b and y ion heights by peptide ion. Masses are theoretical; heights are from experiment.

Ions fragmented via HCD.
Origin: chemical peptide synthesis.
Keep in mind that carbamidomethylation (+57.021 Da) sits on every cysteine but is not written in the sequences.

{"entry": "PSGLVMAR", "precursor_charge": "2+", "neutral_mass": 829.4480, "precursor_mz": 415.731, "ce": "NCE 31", "peak_list": [[175.119, 25, "y1"], [185.092, 17, "b2"], [242.114, 8, "b3"], [246.156, 4, "y2"], [295.178, 1, "y5^2+"], [355.198, 7, "b4"], [377.197, 11, "y3"], [454.266, 2, "b5"], [476.265, 19, "y4"], [585.307, 1, "b6"], [589.349, 8, "y5"], [646.370, 46, "y6"], [656.344, 1, "b7"], [733.403, 100, "y7"]]}

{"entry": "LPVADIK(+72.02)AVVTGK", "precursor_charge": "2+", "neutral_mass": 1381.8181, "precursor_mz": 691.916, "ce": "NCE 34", "peak_list": [[147.113, 15, "y1"], [204.134, 25, "y2"], [211.144, 56, "b2"], [305.182, 47, "y3"], [310.213, 18, "b3"], [381.250, 11, "b4"], [404.250, 33, "y4"], [440.761, 1, "b8^2+"], [444.282, 1, "y8^2+"], [496.277, 24, "b5"], [503.319, 18, "y5"], [537.314, 1, "y10^2+"], [574.356, 26, "y6"], [586.848, 1, "y11^2+"], [609.361, 4, "b6"], [635.374, 39, "y12^2+"], [774.472, 32, "y7"], [809.477, 5, "b7"], [880.514, 8, "b8"], [887.556, 22, "y8"], [979.582, 6, "b9"], [1002.583, 45, "y9"], [1073.620, 100, "y10"], [1172.688, 44, "y11"], [1269.741, 9, "y12"]]}

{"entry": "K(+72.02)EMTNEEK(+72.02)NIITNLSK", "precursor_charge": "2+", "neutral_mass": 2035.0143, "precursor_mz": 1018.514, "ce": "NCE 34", "peak_list": [[147.113, 27, "y1"], [234.145, 38, "y2"], [330.166, 100, "b2"], [347.229, 16, "y3"], [461.206, 40, "b3"], [461.272, 22, "y4"], [562.320, 64, "y5"], [675.404, 36, "y6"], [788.488, 8, "y7"], [902.531, 19, "y8"], [1102.647, 11, "y9"], [1231.689, 16, "y10"], [1360.732, 10, "y11"], [1474.775, 14, "y12"], [1575.822, 9, "y13"]]}

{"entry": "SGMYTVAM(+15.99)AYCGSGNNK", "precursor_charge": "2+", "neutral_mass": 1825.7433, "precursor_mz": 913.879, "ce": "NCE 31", "peak_list": [[145.061, 2, "b2"], [147.113, 33, "y1"], [261.156, 24, "y2"], [276.101, 83, "b3"], [375.199, 20, "y3"], [432.220, 30, "y4"], [439.165, 31, "b4"], [519.252, 29, "y5"], [540.212, 14, "b5"], [576.274, 100, "y6"], [644.276, 3, "y12^2+"], [694.800, 9, "y13^2+"], [841.852, 14, "y15^2+"], [857.353, 4, "b8"], [1251.484, 2, "b11"]]}

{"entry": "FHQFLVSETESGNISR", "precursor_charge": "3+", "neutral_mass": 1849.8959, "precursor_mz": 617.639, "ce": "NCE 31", "peak_list": [[175.119, 33, "y1"], [262.151, 18, "y2"], [280.634, 1, "b4^2+"], [285.135, 30, "b2"], [317.169, 3, "y6^2+"], [337.176, 5, "b5^2+"], [375.235, 7, "y3"], [386.711, 2, "b6^2+"], [413.193, 25, "b3"], [430.227, 2, "b7^2+"], [432.215, 2, "y8^2+"], [489.278, 12, "y4"], [545.272, 5, "b9^2+"], [546.299, 46, "y5"], [560.262, 15, "b4"], [633.331, 100, "y6"], [646.328, 1, "y12^2+"], [673.346, 40, "b5"], [762.374, 39, "y7"], [772.414, 28, "b6"], [852.421, 1, "y15^2+"], [859.446, 8, "b7"], [863.422, 40, "y8"], [988.489, 6, "b8"], [1079.496, 15, "y10"], [1089.536, 4, "b9"], [1218.579, 1, "b10"], [1305.611, 1, "b11"]]}

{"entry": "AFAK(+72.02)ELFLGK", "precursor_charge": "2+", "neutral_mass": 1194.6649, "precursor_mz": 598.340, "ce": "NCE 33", "peak_list": [[147.113, 19, "y1"], [204.134, 60, "y2"], [219.113, 76, "b2"], [290.150, 9, "b3"], [317.218, 42, "y3"], [453.768, 16, "y7^2+"], [464.287, 46, "y4"], [489.287, 8, "y8^2+"], [490.266, 3, "b4"], [562.821, 6, "y9^2+"], [577.371, 35, "y5"], [619.309, 6, "b5"], [706.413, 71, "y6"], [732.393, 3, "b6"], [906.529, 52, "y7"], [977.567, 100, "y8"], [1124.635, 4, "y9"]]}

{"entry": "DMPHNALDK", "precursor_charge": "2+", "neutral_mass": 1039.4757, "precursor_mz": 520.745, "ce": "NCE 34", "peak_list": [[147.113, 100, "y1"], [247.075, 9, "b2"], [262.140, 13, "y2"], [349.185, 37, "y6^2+"], [397.711, 86, "y7^2+"], [446.261, 5, "y4"], [560.304, 26, "y5"], [666.266, 6, "b6"], [697.363, 37, "y6"], [794.416, 53, "y7"]]}

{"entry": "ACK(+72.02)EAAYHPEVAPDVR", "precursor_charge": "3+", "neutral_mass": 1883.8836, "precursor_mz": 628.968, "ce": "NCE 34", "peak_list": [[175.119, 11, "y1"], [243.637, 1, "y4^2+"], [274.187, 100, "y2"], [389.214, 1, "y3"], [393.211, 1, "y7^2+"], [441.738, 7, "y8^2+"], [486.267, 6, "y4"], [510.267, 8, "y9^2+"], [557.304, 8, "y5"], [591.799, 1, "y10^2+"], [627.317, 3, "y11^2+"], [656.373, 11, "y6"], [662.836, 9, "y12^2+"], [727.357, 12, "y13^2+"], [785.415, 7, "y7"], [827.415, 11, "y14^2+"], [882.468, 84, "y8"], [1019.527, 11, "y9"], [1182.590, 3, "y10"], [1253.627, 2, "y11"], [1324.664, 2, "y12"], [1453.707, 1, "y13"]]}